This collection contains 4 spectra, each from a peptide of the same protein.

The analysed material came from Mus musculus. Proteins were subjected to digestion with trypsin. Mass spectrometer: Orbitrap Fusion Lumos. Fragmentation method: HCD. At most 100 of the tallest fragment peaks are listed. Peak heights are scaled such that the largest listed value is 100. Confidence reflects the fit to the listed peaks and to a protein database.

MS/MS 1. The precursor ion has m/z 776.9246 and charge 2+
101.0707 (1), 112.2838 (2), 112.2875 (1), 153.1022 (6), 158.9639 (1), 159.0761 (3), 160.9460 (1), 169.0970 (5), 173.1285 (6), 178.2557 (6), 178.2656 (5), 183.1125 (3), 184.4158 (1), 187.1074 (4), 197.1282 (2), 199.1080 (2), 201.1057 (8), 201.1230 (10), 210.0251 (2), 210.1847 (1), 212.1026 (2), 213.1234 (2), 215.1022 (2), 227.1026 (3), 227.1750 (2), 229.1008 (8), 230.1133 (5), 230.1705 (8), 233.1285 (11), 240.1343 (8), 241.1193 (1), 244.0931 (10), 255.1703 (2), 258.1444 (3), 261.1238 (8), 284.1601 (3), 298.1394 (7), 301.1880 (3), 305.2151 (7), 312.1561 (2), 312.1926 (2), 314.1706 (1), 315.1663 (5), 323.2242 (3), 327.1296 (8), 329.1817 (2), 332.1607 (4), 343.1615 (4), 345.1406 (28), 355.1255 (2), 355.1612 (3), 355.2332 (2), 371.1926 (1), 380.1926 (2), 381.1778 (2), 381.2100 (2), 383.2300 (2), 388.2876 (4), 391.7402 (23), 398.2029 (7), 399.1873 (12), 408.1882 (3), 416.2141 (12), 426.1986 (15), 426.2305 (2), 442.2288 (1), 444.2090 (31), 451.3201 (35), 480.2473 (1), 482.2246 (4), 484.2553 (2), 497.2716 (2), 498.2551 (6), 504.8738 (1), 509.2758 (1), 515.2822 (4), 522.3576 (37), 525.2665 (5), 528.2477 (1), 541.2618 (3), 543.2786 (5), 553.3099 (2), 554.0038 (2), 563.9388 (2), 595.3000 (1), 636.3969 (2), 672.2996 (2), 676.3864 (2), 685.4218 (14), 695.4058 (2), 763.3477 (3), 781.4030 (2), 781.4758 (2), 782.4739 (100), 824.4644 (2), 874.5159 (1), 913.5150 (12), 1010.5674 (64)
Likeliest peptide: VTGADVPMPYAK[TMTpro]
P(correct): 99%
Other candidates: none found
Fragment matches: 159.0761 -> internal-TG; 173.1285 -> a2; 183.1125 -> b2-H2O; 187.1074 -> internal-DV-CO; 197.1282 -> internal-VP; 201.1057 -> internal-PM-CO; 201.1230 -> b2; 212.1026 -> internal-TGA-H2O; 215.1022 -> internal-DV; 229.1008 -> internal-PM; 230.1133 -> internal-TGA; 233.1285 -> internal-PY-CO; 240.1343 -> b3-H2O; 244.0931 -> internal-GAD; 258.1444 -> b3; 261.1238 -> internal-PY; 301.1880 -> a4; 305.2151 -> whole tag; 312.1561 -> internal-DVP; 329.1817 -> b4; 332.1607 -> internal-PYA; 343.1615 -> internal-GADV; 345.1406 -> internal-TGAD; 416.2141 -> a5; 426.1986 -> b5-H2O; 444.2090 -> b5; 451.3201 -> y1; 497.2716 -> y6-NH3 2+; 515.2822 -> a6; 522.3576 -> y2; 525.2665 -> b6-H2O; 543.2786 -> b6; 685.4218 -> y3; 782.4739 -> y4; 913.5150 -> y5; 1010.5674 -> y6

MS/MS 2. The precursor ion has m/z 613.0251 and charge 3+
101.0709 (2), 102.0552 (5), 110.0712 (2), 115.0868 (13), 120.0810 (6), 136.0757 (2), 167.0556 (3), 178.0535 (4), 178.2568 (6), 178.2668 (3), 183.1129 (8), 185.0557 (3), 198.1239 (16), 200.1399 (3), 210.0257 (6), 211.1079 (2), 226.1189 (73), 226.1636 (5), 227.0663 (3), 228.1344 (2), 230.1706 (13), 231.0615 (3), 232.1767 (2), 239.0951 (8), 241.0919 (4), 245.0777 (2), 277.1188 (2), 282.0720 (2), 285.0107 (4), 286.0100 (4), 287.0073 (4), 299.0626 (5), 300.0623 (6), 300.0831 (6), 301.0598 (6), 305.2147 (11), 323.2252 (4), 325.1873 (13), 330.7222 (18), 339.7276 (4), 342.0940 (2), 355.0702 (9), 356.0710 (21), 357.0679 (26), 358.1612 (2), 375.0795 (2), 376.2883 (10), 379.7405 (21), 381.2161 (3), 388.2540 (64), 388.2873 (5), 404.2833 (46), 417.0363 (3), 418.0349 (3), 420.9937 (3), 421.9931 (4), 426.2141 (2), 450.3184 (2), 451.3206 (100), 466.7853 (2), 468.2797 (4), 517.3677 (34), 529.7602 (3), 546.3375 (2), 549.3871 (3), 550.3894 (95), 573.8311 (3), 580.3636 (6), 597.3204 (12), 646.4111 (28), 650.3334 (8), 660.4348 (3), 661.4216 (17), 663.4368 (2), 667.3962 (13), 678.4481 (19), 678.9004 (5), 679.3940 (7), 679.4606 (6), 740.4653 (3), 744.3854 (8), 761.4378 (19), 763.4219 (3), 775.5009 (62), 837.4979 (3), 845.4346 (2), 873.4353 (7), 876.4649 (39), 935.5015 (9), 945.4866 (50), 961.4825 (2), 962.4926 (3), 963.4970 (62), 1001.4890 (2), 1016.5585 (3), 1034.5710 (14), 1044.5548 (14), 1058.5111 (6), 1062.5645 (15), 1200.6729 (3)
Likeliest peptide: [TMTpro]-VLEDN[Deamidated]SVPQVK[TMTpro]
P(correct): 99%
Other candidates: none found
Fragment matches: 101.0709 -> imm Q; 102.0552 -> imm E; 198.1239 -> internal-PQ-CO; 200.1399 -> internal-QV-CO; 226.1189 -> internal-PQ; 226.1636 -> y1 2+; 227.0663 -> internal-ED-H2O; 228.1344 -> internal-QV; 231.0615 -> internal-DN[Deamidated]; 245.0777 -> internal-ED; 305.2147 -> whole tag; 325.1873 -> internal-VPQ; 339.7276 -> y3 2+; 358.1612 -> internal-LED; 376.2883 -> a1; 379.7405 -> y4-NH3 2+; 388.2540 -> y4 2+; 404.2833 -> b1; 451.3206 -> y1; 517.3677 -> b2; 550.3894 -> y2; 646.4111 -> b3; 660.4348 -> y3-H2O; 661.4216 -> y3-NH3; 678.4481 -> y3; 761.4378 -> b4; 775.5009 -> y4; 876.4649 -> b5; 935.5015 -> a6; 945.4866 -> b6-H2O; 963.4970 -> b6; 1034.5710 -> a7; 1044.5548 -> b7-H2O; 1062.5645 -> b7

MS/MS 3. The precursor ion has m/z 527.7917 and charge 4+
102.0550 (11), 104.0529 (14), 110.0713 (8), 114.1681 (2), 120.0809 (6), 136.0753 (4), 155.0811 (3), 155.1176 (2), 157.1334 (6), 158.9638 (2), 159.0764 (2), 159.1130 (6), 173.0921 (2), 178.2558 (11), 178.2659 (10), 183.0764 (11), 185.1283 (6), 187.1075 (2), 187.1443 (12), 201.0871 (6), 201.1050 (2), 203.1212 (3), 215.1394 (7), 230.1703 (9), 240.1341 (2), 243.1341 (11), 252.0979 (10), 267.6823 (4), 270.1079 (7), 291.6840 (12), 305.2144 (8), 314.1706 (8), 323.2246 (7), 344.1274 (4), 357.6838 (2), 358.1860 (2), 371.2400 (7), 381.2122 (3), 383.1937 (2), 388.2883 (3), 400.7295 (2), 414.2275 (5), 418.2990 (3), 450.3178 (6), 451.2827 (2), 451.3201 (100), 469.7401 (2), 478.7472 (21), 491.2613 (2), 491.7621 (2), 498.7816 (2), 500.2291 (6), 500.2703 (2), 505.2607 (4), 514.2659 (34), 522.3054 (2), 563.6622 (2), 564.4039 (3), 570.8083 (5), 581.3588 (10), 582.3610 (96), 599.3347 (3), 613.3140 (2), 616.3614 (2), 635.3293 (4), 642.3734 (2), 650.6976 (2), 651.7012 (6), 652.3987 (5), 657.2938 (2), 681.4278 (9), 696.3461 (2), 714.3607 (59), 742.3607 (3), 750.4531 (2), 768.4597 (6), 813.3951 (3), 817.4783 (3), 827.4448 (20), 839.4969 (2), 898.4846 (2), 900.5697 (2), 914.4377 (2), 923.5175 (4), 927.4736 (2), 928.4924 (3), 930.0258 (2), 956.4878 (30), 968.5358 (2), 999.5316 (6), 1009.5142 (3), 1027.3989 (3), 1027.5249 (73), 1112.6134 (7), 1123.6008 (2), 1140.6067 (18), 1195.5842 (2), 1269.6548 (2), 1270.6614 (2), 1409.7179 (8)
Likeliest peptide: TIRPMDIEAIEASVMK[TMTpro]
P(correct): 99%
Other candidates: none found
Fragment matches: 102.0550 -> imm E; 104.0529 -> imm M; 157.1334 -> internal-AI-CO; 159.0764 -> internal-AS; 159.1130 -> internal-SV-CO; 173.0921 -> internal-EA-CO; 183.0764 -> internal-EA-H2O; 185.1283 -> internal-AI; 187.1075 -> internal-SV; 187.1443 -> a2; 201.0871 -> internal-EA; 215.1394 -> b2; 243.1341 -> internal-IE; 291.6840 -> y2 2+; 305.2144 -> whole tag; 314.1706 -> internal-IEA; 344.1274 -> internal-PMD; 357.6838 -> b6 2+; 371.2400 -> b3; 414.2275 -> b7 2+; 451.3201 -> y1; 469.7401 -> b8-H2O 2+; 478.7472 -> b8 2+; 500.2291 -> internal-RPMD; 505.2607 -> b9-H2O 2+; 514.2659 -> b9 2+; 570.8083 -> b10 2+; 582.3610 -> y2; 599.3347 -> b5; 635.3293 -> b11 2+; 657.2938 -> internal-PMDIEA; 681.4278 -> y3; 696.3461 -> b6-H2O; 714.3607 -> b6; 750.4531 -> y4-H2O; 768.4597 -> y4; 827.4448 -> b7; 839.4969 -> y5; 928.4924 -> a8; 956.4878 -> b8; 968.5358 -> y6; 999.5316 -> a9; 1009.5142 -> b9-H2O; 1027.5249 -> b9; 1112.6134 -> a10; 1140.6067 -> b10; 1269.6548 -> b11; 1270.6614 -> b11 isotope; 1409.7179 -> b13-H2O

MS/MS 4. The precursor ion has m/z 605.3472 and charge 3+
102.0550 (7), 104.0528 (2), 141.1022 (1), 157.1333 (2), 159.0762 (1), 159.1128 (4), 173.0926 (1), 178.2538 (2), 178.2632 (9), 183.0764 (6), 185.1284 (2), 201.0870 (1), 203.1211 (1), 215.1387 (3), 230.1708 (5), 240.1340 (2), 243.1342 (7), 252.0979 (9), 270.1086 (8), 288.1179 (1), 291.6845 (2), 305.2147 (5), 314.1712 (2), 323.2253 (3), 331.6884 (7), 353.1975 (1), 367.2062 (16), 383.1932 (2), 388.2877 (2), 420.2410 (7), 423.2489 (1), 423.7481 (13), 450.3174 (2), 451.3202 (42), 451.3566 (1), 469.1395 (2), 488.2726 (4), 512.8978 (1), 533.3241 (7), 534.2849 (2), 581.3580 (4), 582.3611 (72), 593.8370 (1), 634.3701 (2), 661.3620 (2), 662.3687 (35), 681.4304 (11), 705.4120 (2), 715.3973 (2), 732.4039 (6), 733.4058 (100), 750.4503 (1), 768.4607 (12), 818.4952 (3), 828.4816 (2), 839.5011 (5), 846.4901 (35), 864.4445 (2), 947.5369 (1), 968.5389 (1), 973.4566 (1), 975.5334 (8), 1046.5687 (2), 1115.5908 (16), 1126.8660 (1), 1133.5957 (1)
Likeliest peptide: [TMTpro]-DIEAIEASVMK[TMTpro]
P(correct): 99%
Other candidates: none found
Fragment matches: 102.0550 -> imm E; 104.0528 -> imm M; 157.1333 -> internal-AI-CO; 159.0762 -> internal-AS; 173.0926 -> internal-EA-CO; 183.0764 -> internal-EA-H2O; 185.1284 -> internal-AI; 201.0870 -> internal-EA; 215.1387 -> internal-IE-CO; 243.1342 -> internal-IE; 270.1086 -> internal-EAS-H2O; 288.1179 -> internal-EAS; 291.6845 -> y2 2+; 305.2147 -> whole tag; 314.1712 -> internal-IEA; 420.2410 -> b1; 451.3202 -> y1; 533.3241 -> b2; 582.3611 -> y2; 634.3701 -> a3; 662.3687 -> b3; 681.4304 -> y3; 705.4120 -> a4; 715.3973 -> b4-H2O; 733.4058 -> b4; 750.4503 -> y4-H2O; 768.4607 -> y4; 818.4952 -> a5; 828.4816 -> b5-H2O; 839.5011 -> y5; 846.4901 -> b5; 947.5369 -> a6; 968.5389 -> y6; 975.5334 -> b6; 1046.5687 -> b7; 1115.5908 -> b8-H2O; 1133.5957 -> b8

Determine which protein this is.
Pyruvate dehydrogenase E1 component subunit beta, mitochondrial (Pdhb, Q9D051).

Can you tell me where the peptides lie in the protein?
TIRPMDIEAIEASVMK (270-285), DIEAIEASVMK (275-285), VTGADVPMPYAK (325-336), VLEDNSVPQVK (337-347).

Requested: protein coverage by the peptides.
39 of 359 amino acid residues (11%).